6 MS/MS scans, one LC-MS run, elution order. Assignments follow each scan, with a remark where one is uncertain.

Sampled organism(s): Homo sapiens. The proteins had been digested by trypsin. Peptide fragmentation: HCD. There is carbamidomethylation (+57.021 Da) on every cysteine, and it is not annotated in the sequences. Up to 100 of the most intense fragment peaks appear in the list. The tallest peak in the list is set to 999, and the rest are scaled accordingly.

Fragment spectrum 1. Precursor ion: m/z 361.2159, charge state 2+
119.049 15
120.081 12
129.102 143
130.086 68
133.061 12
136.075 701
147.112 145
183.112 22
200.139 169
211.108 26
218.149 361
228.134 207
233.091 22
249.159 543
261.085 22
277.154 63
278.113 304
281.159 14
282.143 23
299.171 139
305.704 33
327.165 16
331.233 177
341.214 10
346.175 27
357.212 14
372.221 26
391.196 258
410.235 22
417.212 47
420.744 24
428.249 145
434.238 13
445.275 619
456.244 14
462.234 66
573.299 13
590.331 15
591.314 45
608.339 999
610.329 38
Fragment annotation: y1 = 147.11 | y2 = 218.15 | y3 = 331.23 | y4 = 445.28 | y5 = 608.34 | b2 = 277.15 | b3 = 391.20 | y1-H2O = 129.10 | y1-NH3 = 130.09 | y2-H2O = 200.14 | y4-NH3 = 428.25 | y5-NH3 = 591.31 | a2 = 249.16 | int(NL) = 228.13 | int(YN) = 278.11 | int(NLA) = 299.17 | int(YNLA) = 462.23 | Imm-Y = 136.08
Possible sequences:
1. LYNLAK (confidence 0.99)
Measured neutral mass: 720.417 Da; Residues whose order the peaks leave open: none

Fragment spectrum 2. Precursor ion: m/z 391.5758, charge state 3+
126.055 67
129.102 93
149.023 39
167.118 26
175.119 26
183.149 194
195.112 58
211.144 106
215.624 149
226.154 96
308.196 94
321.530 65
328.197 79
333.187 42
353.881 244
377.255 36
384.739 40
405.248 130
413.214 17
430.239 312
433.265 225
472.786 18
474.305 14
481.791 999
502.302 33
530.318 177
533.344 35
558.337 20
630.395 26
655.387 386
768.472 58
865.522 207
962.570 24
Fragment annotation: y1 = 175.12 | y3 = 333.19 | y4 = 430.24 | y4^2 = 215.62 | y5 = 558.34 | y6 = 655.39 | y6^2 = 328.20 | y7 = 768.47 | y7^2 = 384.74 | y8 = 865.52 | y8^2 = 433.27 | y9 = 962.57 | y9^2 = 481.79 | y9^3 = 321.53 | y10^2 = 530.32 | y10^3 = 353.88 | b2 = 211.14 | b3 = 308.20 | b4 = 405.25 | y4-NH3 = 413.21 | y9-H2O^2 = 472.79 | a2 = 183.15 | a4 = 377.26 | int(PP-CO) = 167.12 | int(PP) = 195.11 | int(PK) = 226.15 | int(PPPLP) = 502.30 | int(PPLPK) = 533.34 | int(PPPLPK) = 630.40
Possible sequences:
1. IPPPLPKPASR (confidence 0.99)
Measured neutral mass: 1171.706 Da; Residues whose order the peaks leave open: A9-S10

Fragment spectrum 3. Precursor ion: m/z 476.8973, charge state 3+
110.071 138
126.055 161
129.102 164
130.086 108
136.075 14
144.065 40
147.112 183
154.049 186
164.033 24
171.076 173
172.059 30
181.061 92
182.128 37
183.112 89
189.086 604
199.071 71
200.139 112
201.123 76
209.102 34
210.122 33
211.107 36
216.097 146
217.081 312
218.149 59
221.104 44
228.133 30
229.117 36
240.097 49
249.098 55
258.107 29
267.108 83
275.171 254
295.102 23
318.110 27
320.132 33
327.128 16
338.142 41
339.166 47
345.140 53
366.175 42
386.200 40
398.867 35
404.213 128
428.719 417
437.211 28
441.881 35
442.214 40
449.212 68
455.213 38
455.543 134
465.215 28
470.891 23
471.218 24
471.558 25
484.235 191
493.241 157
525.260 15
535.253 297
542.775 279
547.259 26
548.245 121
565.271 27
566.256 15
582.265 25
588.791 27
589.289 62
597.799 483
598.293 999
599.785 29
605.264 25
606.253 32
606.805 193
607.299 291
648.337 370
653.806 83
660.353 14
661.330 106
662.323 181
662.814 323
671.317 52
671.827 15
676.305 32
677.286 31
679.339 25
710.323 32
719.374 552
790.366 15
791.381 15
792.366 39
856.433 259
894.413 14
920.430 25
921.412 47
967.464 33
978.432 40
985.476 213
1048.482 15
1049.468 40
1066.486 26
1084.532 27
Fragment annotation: y1 = 147.11 | y2 = 218.15 | y3 = 275.17 | y4 = 404.21 | y5 = 535.25 | y6 = 648.34 | y7 = 719.37 | y8 = 856.43 | y8^2 = 428.72 | y9 = 985.48 | y9^2 = 493.24 | y10^2 = 542.78 | y11^2 = 606.81 | b2 = 217.08 | b3 = 345.14 | y1-H2O = 129.10 | y1-NH3 = 130.09 | y2-H2O = 200.14 | y2-NH3 = 201.12 | y4-H2O = 386.20 | y9-H2O = 967.46 | y9-H2O^2 = 484.24 | y11-H2O^2 = 597.80 | y11-NH3^2 = 598.29 | y12-H2O^2 = 662.32 | y12-NH3^2 = 662.81 | b2-H2O = 199.07 | b3-H2O = 327.13 | a2 = 189.09 | p-H2O^3 = 470.89 | p-NH3^3 = 471.22 | int(HA) = 209.10 | int(VE-H2O) = 211.11 | int(QV) = 228.13 | int(VE) = 229.12 | int(EH-H2O) = 249.10 | int(Q[Deamidated]Q) = 258.11 | int(EH) = 267.11 | int(MEG) = 318.11 | int(VEH) = 366.18 | int(VEHA) = 437.21 | Imm-H = 110.07
Possible sequences:
1. SQ[Deamidated]QVEHALMEGAK (confidence 0.65)
2. SQQ[Deamidated]VEHALMEGAK (confidence 0.35)
Measured neutral mass: 1427.670 Da

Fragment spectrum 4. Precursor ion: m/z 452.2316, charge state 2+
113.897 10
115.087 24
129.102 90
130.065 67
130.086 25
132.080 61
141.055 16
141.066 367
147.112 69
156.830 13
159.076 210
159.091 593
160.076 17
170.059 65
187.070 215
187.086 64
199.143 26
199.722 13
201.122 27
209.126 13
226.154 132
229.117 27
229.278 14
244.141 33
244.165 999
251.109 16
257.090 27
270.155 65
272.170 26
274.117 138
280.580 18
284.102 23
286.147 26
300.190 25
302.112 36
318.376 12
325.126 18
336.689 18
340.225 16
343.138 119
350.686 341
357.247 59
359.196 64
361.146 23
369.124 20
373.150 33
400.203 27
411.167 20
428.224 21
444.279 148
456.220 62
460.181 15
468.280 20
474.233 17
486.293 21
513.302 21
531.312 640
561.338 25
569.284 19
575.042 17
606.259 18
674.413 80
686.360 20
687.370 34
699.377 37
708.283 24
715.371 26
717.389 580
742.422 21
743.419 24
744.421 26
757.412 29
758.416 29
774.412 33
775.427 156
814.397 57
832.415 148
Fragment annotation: y1 = 147.11 | y2 = 244.17 | y3 = 357.25 | y4 = 444.28 | y5 = 531.31 | y6 = 717.39 | y6^2 = 359.20 | y7 = 832.42 | b2 = 187.07 | b3 = 373.15 | b4 = 460.18 | y1-H2O = 129.10 | y1-NH3 = 130.09 | y2-H2O = 226.15 | y3-NH3 = 340.23 | y5-H2O = 513.30 | y6-H2O = 699.38 | y6-NH3^2 = 350.69 | y7-H2O = 814.40 | a2 = 159.08 | int(SI) = 201.12 | int(WS) = 274.12 | int(DW) = 302.11 | int(WSS-H2O) = 343.14 | int(WSS) = 361.15 | int(WSSI) = 474.23 | Imm-W = 159.09
Possible sequences:
1. ADWSSIPK (confidence 0.99)
Measured neutral mass: 902.449 Da; Residues whose order the peaks leave open: none

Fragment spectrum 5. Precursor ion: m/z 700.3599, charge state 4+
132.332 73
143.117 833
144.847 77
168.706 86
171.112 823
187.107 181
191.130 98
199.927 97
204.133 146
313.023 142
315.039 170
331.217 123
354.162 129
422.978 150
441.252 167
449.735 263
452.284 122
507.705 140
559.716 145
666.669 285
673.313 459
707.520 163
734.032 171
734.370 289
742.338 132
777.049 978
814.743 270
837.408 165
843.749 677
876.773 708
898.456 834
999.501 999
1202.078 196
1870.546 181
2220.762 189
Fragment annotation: y2 = 204.13 | y6 = 673.31 | y8 = 898.46 | y8^2 = 449.74 | y18^3 = 666.67 | y20^3 = 734.03 | y21^3 = 777.05 | y22^3 = 814.74 | y23^3 = 843.75 | y24^3 = 876.77 | b2 = 171.11 | b19^2 = 999.50 | y2-NH3 = 187.11 | b5-H2O = 452.28 | a2 = 143.12 | y20^3+i = 734.37
Possible sequences:
1. AVVSLETTPSQKADWSSIPKPENEGK (confidence 0.90)
Measured neutral mass: 2797.410 Da; Residues whose order the peaks leave open: A1-V2, P9-I18, P21-E24, G25-K26

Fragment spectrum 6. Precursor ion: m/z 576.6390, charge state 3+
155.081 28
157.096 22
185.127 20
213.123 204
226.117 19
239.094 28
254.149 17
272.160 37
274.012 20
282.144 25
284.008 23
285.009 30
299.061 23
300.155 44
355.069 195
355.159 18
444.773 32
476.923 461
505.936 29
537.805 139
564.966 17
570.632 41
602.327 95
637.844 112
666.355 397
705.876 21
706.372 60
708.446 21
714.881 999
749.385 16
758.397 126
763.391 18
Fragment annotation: y7^2 = 444.77 | y9^2 = 537.81 | y10^2 = 602.33 | y11^2 = 637.84 | y12^2 = 666.36 | y13^2 = 714.88 | y13^3 = 476.92 | y14^2 = 758.40 | y14^3 = 505.94 | b2 = 213.12 | b3 = 300.16 | y6-NH3 = 708.45 | y13-H2O^2 = 705.88 | y13-NH3^2 = 706.37 | y14-H2O^2 = 749.39 | b3-H2O = 282.14 | a2 = 185.13 | a3 = 272.16 | p-H2O^3 = 570.63 | int(PG) = 155.08 | int(PGA) = 226.12 | int(PGAE) = 355.16
Possible sequences:
1. [Acetyl]-GLSPGAEGEYALRLPR (confidence 0.90)
Measured neutral mass: 1726.895 Da; Residues whose order the peaks leave open: G1-L2, G8-E9, Y10-R16